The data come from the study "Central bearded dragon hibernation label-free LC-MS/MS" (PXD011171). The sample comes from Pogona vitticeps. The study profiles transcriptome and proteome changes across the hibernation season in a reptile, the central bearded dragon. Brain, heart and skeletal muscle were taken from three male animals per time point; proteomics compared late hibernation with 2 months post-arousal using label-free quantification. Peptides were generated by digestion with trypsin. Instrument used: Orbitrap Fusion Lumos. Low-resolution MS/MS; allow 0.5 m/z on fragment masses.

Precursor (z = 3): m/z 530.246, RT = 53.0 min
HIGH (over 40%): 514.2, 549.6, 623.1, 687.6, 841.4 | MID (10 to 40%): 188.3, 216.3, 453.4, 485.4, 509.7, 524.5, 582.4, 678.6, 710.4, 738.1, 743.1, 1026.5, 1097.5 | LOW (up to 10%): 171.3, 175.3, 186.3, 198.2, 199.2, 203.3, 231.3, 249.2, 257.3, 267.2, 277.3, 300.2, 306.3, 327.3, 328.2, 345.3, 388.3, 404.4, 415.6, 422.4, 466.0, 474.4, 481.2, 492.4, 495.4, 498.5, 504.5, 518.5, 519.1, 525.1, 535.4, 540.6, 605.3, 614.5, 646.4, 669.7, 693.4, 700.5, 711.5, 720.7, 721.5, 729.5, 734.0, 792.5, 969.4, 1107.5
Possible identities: {"NTEFAGKMQEFMR": "99%"}
Modifications: none; Calculated mass: 1587.7174 Da; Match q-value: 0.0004; Source protein: Calretinin (CALB2, A0ABM5EUE4); Organism: Pogona vitticeps; Residues the ladder does not order: none
Fragment ions: 175.3 y1, 216.3 b2, 306.3 y2, 327.3 b3-H2O, 345.3 b3, 453.4 y3, 485.4 y7^2, 504.5 b9^2, 514.2 y8^2, 524.5 precursor-H2O^3, 549.6 y9^2, 582.4 y4, 623.1 y10^2, 678.6 y11-H2O^2, 687.6 y11^2, 693.4 y5-NH3, 710.4 y5, 711.5 y5 M+1, 738.1 y12^2, 841.4 y6, 969.4 y7, 1026.5 y8, 1097.5 y9